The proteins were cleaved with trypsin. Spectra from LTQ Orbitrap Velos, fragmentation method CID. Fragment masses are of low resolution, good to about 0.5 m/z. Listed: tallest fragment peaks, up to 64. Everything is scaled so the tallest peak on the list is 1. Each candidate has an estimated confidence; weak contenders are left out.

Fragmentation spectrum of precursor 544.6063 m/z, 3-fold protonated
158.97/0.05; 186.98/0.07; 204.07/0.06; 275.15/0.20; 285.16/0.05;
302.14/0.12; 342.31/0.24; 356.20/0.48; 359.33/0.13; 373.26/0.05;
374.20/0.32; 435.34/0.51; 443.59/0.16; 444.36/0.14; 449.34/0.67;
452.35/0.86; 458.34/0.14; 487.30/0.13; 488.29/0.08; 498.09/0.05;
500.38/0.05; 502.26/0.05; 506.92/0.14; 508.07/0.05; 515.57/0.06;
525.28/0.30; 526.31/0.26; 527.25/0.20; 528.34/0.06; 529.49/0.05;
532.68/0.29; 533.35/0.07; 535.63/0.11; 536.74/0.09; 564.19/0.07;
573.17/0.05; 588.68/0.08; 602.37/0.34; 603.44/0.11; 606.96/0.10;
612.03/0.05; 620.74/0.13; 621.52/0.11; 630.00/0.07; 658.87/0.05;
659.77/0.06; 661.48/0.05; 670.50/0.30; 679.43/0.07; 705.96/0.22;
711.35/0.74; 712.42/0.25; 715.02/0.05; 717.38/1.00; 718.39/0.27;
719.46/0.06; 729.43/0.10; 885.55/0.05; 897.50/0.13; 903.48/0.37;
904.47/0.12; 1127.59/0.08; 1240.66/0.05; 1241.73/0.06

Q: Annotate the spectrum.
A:
  717.38 y7
  452.35 y8²⁺
  711.35 b6-H2O
  449.34 b7-H2O²⁺
  356.20 y4-H2O
  903.48 y8
  602.37 y6
  374.20 y4
  525.28 b5-H2O
  670.50 b11-H2O²⁺
  718.39 y7 iso1
  712.42 b6-H2O iso1
  705.96 b12-H2O²⁺
  275.15 y3
  458.34 b7²⁺
  506.92 b8-H2O²⁺
  487.30 y5
  620.74 b10-H2O²⁺
  359.33 y7²⁺
  897.50 b7-H2O
  904.47 y8 iso1
  603.44 y6 iso1
  729.43 b6
  564.19 b9-H2O²⁺
  679.43 b11²⁺
  630.00 b10²⁺
  186.98 b2
  204.07 y2
  573.17 b9²⁺

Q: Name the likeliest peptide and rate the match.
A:
1. EGKDIWWDDLVAGK | confident

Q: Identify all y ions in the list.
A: y2, y3, y4, y5, y6, y7 and y8.